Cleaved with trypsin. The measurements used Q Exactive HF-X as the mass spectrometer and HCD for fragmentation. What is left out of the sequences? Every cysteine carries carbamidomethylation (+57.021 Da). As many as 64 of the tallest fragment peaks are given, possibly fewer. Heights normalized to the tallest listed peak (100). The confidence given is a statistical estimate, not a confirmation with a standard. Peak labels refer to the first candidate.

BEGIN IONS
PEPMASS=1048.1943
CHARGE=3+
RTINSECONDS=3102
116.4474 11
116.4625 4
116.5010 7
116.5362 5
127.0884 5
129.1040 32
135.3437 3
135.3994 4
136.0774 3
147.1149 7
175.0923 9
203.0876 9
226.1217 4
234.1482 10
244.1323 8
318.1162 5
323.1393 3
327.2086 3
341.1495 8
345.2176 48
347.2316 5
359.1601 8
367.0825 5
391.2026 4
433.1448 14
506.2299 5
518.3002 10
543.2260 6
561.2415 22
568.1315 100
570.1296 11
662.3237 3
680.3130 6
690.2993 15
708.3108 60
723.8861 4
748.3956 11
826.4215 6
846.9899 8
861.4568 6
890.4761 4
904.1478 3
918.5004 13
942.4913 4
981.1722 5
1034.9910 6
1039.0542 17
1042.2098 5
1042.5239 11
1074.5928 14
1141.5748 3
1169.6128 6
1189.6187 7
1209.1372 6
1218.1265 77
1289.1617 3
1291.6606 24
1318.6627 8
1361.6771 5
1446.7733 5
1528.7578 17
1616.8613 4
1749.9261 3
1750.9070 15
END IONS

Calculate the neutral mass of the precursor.
3141.561 Da, the result of (m/z minus 1.00728) times 3.

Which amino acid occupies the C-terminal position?
Lysine, K.

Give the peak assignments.
y1 +K at 147.1149 | y2 +S at 234.1482 | y3 +L at 347.2316 | y5 +GN at 518.3002 | y7 +TE at 748.3956 | y9 +GI at 918.5004 | y11 +GV at 1074.5928 | y12 +D at 1189.6187 | y13 +E at 1318.6627 | y14 +K at 1446.7733 | y14++ at 723.8861 | y16 +GL at 1616.8613 | y17++ +Y at 890.4761 | y23++ at 1169.6128 | y24++ +P at 1218.1265 | y25++ +F at 1291.6606 | y27+++ +DK at 942.4913 | b2 +AM at 203.0876 | b3 +D at 318.1162 | b4 +D at 433.1448 | b5 +K at 561.2415 | b6 +F at 708.3108 | b19++ at 1034.9910 | y1-H2O at 129.1040 | y20-H2O++ at 1039.0542 | y24-H2O++ at 1209.1372 | b5-H2O at 543.2260 | b6-H2O at 690.2993 | a2 at 175.0923 | a6 at 680.3130 | p-NH3+++ at 1042.5239 | internal DK at 244.1323 | internal GVGI at 327.2086 | internal PGGE at 341.1495 | internal DDK at 359.1601 | internal DKF at 391.2026 | internal DDKF at 506.2299 | immonium Y at 136.0774

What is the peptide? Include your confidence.
AMDDKFPGGETLTYGLKEDGVGITEGNLSK
Assignment confidence: confident
Not ruled out: -